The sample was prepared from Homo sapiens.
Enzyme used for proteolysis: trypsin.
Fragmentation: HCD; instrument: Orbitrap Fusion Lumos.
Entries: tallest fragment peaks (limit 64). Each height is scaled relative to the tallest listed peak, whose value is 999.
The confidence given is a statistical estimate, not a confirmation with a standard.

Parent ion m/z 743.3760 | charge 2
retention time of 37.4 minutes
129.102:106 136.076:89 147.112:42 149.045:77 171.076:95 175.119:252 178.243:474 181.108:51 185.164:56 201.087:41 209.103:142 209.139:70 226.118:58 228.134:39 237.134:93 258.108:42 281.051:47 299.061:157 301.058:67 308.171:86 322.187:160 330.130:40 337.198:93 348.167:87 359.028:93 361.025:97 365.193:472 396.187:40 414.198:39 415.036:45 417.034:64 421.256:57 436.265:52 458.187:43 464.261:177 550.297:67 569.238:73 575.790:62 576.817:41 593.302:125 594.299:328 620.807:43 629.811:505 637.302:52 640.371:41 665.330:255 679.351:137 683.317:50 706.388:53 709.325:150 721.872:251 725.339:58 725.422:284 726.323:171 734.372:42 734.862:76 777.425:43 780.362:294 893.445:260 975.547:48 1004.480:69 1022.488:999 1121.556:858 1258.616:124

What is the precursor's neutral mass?
Multiplying (m/z − 1.00728) by 2 gives a neutral mass of 1484.737 Da.

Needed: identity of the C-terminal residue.
Arginine, symbol R.

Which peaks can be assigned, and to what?
175.119 y1; 594.299 y5; 709.325 y6; 780.362 y7; 893.445 y8; 1022.488 y9; 1121.556 y10; 1258.616 y11; 629.811 y11^2+; 665.330 y12^2+; 228.134 b2; 365.193 b3; 464.261 b4; 593.302 b5; 706.388 b6; 777.425 b7; 1004.480 y9-H2O; 620.807 y11-H2O^2+; 129.102 a1; 337.198 a3; 436.265 a4; 734.372 parent-H2O^2+; 734.862 parent-NH3^2+; 181.108 int AH-CO; 209.103 int AH; 209.139 int HV-CO; 237.134 int HV; 258.108 int ADA; 308.171 int AHV; 136.076 immonium Y

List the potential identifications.
(+43.01)-IAHVELADAGQYR [very likely, 85%]; alternatively none of these [long shot, 15%]

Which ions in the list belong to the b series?
b2, b3, b4, b5, b6 and b7.

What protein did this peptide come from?
Basement membrane-specific heparan sulfate proteoglycan core protein (HSPG2, P98160), residues 3542 to 3554.

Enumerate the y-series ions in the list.
y1, y5, y6, y7, y8, y9, y10, y11 and y12.